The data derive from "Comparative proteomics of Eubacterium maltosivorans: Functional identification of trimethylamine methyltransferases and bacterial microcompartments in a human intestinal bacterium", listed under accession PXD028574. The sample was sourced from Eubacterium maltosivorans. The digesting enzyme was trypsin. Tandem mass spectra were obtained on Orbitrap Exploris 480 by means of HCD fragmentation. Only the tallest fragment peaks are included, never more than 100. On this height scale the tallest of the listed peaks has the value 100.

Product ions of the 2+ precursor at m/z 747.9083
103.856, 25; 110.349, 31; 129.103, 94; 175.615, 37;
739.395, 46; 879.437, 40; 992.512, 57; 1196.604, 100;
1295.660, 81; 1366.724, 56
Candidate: KAVGFINEYLQGR
Reliability: strong
Elemental formula: C68H107N19O19
Monoisotopic mass: 1493.7991 Da
Mass error: +2.0 ppm
Intensity explained: 67%
Cleavages seen: 5 of 12
Protein's organism: Eubacterium maltosivorans
Peak labels: 879.437: y7 | 992.512: y8 | 1196.604: y10 | 1295.660: y11 | 1366.724: y12 | 739.395: precursor-NH3++